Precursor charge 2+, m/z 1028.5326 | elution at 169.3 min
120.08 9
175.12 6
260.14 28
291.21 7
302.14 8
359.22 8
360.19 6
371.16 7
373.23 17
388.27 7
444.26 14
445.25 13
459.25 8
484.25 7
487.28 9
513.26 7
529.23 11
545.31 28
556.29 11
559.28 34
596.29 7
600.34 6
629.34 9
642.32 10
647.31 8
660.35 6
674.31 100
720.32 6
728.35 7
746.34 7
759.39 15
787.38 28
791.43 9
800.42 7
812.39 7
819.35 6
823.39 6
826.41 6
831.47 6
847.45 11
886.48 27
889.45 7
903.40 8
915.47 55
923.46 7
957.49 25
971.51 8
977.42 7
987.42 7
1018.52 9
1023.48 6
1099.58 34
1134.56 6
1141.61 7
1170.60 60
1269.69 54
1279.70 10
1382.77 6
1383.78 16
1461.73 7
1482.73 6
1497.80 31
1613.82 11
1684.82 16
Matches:
#1 (itraq4)-DIADDIVAALPASDWIAR | near certain, 99%
Calculated monoisotopic mass: 2055.0759 Da
Explained intensity: 47%
Cleavages seen: 11 of 17
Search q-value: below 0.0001
Protein: Arginine--tRNA ligase (argS, B5EL87)
Organism: Acidithiobacillus ferrooxidans
Precursor neutral mass: 2055.051 Da
Residues the ladder does not order: D1-I2, A9-L10, P11-S13, W15-A17
Fragment matches: 175.12 y1, 373.23 b2, 444.26 b3, 545.31 y4, 559.28 b4, 660.35 y5, 674.31 b5, 886.48 b7, 915.47 y8, 957.49 b8, 1099.58 y10, 1141.61 b10, 1269.69 y12, 1382.77 y13, 1497.80 y14

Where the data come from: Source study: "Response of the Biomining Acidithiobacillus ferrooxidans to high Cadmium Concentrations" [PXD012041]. This one is from Acidithiobacillus ferrooxidans ATCC 53993. Sample conditions: strain: ATCC 53993; material: cells; itraq mix: control (114), adapted to 100 mM CdSO4 (115), 60 min shock in 75 mM CdSO4 (116). The digest was prepared with trypsin. The measurements were made on TripleTOF 5600.